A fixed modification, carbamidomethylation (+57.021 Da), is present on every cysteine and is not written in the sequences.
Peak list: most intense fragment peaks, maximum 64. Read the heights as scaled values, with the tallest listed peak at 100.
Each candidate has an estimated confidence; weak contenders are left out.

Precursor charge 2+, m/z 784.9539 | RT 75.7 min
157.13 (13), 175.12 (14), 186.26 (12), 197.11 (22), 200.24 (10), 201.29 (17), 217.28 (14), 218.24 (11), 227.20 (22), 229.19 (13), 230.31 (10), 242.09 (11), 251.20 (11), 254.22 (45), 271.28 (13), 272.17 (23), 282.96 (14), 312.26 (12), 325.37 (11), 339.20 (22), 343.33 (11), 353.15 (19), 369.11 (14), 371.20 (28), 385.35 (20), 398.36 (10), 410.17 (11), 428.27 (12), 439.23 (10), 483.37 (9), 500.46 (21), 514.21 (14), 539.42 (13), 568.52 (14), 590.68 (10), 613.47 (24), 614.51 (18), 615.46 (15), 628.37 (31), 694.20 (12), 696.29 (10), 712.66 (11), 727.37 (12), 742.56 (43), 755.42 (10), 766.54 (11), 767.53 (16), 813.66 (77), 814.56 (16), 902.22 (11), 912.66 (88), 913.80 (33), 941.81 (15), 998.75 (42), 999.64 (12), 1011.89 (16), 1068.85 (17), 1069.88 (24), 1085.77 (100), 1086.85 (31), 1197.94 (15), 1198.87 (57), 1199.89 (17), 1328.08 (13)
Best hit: VATVLSGQTVIEVPR, probability 0.95
Formula: C69H121N19O22
Share of listed intensity explained: 46%
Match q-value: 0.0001
Source protein: SNF2/Rad54 helicase-related protein (DR_1258, Q9RUX2)
Position in protein: 424-438
Protein's organism: Deinococcus radiodurans
Precursor neutral mass: 1567.893 Da
Order not fixed by the main ion series: V1-V4, E12-P14
Peak assignments:
y1 175.12
b3-H2O or y2-H2O 254.22
y2 or b3 272.17
a4 343.33
b4 or y3 371.20
y4-NH3 483.37
y4 500.46
y5 613.47
b7 628.37
y6 712.66
y7 813.66
y7 isotope 814.56
y8 941.81
y9 998.75
y9 isotope 999.64
b11 1069.88
y10 1085.77
y10 isotope 1086.85
y11 1198.87
y11 isotope 1199.89

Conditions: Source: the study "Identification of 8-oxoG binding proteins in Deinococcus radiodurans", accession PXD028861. This sample is of Deinococcus radiodurans R1 = ATCC 13939 = DSM 20539 origin. Conditions of this sample: strain: R1 (ATCC 13939); material: whole-cell lysate; genotype: wild type; treatment: 8-oxoG-modified RNA bait; medium: TGY; time: harvested at OD600 0.8; extract: RNA affinity pull-down eluate. Proteolysis: trypsin. MS/MS fragmentation: HCD. Low-resolution MS/MS; allow 0.5 m/z on fragment masses.